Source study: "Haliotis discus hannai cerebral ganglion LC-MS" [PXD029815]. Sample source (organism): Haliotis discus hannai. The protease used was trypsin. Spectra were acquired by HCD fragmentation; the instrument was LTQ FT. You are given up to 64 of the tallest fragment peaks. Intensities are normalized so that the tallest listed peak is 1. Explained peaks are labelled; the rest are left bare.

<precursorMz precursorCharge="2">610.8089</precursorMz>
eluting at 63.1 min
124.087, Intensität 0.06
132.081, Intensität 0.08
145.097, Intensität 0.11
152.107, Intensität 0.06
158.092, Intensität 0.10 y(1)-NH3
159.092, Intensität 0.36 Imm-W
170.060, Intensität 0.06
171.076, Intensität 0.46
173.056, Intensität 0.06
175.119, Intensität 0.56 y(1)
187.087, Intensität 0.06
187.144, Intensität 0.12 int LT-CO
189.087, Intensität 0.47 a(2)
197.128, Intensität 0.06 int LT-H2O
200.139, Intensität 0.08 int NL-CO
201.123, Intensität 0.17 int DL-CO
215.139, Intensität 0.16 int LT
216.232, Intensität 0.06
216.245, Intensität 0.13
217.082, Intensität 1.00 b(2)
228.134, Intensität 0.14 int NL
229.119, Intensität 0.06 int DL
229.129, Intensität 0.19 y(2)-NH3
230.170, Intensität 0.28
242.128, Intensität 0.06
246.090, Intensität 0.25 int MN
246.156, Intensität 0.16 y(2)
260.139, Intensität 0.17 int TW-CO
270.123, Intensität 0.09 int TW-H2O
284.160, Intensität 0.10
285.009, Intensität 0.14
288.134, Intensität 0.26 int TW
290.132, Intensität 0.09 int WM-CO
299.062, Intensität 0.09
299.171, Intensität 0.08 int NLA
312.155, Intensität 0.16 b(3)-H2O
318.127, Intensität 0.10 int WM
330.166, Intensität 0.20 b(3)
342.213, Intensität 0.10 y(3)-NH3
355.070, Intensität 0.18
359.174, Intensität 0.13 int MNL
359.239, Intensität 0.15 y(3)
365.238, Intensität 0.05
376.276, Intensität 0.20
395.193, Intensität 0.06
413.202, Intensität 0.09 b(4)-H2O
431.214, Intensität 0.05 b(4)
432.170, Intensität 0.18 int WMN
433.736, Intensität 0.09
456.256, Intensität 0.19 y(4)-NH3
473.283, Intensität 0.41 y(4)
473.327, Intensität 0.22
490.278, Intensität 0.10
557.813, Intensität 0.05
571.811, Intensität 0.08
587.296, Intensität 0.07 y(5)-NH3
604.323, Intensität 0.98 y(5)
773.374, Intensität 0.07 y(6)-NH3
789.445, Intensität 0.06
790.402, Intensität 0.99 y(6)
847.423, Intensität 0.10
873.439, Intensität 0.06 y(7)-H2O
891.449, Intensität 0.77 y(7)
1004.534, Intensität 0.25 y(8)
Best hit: TDLTWMNLAR
Estimated confidence: confident
Other candidates: none in contention
Modifications: none | Precursor mass error: +1.1 ppm | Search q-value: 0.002 | Stretches of unproven order: T1-D2